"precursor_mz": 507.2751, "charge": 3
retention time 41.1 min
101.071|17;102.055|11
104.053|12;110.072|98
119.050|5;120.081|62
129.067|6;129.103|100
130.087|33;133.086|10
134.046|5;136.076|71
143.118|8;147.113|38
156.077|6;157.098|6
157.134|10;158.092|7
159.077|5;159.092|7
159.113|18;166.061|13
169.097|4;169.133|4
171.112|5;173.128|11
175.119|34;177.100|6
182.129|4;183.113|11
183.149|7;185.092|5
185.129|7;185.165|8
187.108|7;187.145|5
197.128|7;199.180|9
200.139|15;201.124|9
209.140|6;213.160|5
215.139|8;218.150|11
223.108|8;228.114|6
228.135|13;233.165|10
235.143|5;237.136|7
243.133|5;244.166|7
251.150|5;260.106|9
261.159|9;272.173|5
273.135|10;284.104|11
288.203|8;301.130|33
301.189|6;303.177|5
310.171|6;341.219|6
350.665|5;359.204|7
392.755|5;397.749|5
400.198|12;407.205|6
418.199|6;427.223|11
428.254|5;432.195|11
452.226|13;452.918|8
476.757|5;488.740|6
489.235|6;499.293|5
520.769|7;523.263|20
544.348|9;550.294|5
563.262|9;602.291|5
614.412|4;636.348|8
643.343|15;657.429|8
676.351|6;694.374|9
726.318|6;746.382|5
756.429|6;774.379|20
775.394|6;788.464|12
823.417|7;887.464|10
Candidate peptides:
1) YHVYYHLVQVAK 99%
Modified residues: none; Elemental formula: C74H106N18O17; Calculated mass: 1518.7983 Da; Precursor mass error: +3.4 ppm; Explained intensity: 45%; Bonds covered: 10 of 11; Protein: Eukaryotic translation initiation factor 3 subunit M (eIF3m, Q7JVI3); Taxon: Drosophila melanogaster
Peak annotations: y1-H2O 129.103; imm. H 110.072; imm. Y 136.076; y1 147.113; y1-NH3 130.087; b2 301.130; y3++ 159.113; imm. Q 101.071; y2-H2O 200.139; b3 400.198; y2 218.150; b6++ 432.195; a2 273.135; b4 563.262; y2-NH3 201.124; y5 544.348; y6 657.429; y11+++ 452.918; b7++ 488.740; internal LVQ 341.219; b5 726.318; y4-NH3 428.254; y7++ 397.749

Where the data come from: Organism: Drosophila melanogaster. Conditions of this sample: strain: w1118; material: ovary; genotype: wild type (control); time: 3-5 days old; treatment: Nxf3 immunoprecipitation; extract: anti-Nxf3 immunoprecipitate, on-bead trypsin digest. The digesting enzyme was trypsin. Fragmentation: HCD; instrument: Q Exactive HF.